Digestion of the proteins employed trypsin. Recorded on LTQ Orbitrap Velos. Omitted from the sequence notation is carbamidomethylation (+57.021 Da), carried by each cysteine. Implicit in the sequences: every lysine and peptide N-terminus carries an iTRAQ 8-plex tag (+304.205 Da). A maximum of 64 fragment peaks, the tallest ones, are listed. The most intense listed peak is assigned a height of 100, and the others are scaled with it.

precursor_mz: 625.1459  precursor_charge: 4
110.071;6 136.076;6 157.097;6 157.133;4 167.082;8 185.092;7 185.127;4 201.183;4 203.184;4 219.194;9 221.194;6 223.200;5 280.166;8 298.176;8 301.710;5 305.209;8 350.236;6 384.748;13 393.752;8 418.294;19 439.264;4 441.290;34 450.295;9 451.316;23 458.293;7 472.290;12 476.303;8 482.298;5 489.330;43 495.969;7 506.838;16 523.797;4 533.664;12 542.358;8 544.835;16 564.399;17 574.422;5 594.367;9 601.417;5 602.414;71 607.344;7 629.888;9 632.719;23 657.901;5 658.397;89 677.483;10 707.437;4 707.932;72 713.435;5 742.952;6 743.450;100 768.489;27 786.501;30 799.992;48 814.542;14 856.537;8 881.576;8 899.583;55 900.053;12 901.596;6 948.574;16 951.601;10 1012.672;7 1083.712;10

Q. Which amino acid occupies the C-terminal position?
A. The residue is lysine (K).

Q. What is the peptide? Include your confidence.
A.
#1 IALPSLLAVGAVHHHLLK, probability 99%

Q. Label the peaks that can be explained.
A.
imm(H) 110.071
internal VG 157.097
internal AL-CO 157.133
internal PS-H2O 167.082
internal PS 185.092
internal AL 185.127
internal LPS-H2O 280.166
internal LPS 298.176
intact tag 305.209
b1 418.294
y9 3+ 439.264
y1 451.316
y10 3+ 472.290
y5 2+ 476.303
internal PSLLA 482.298
b2 489.330
y11 3+ 495.969
y12 3+ 533.664
y6 2+ 544.835
y2 564.399
a3 574.422
y7 2+ 594.367
b3 602.414
y8 2+ 629.888
y15 3+ 632.719
y9 2+ 658.397
y3 677.483
y10 2+ 707.932
y11 2+ 743.450
b5-H2O 768.489
b5 786.501
y12 2+ 799.992
y4 814.542
y13 2+ 856.537
b6-H2O 881.576
b6 899.583
y14 2+ 900.053
y15 2+ 948.574
y5 951.601
b7 1012.672
b8 1083.712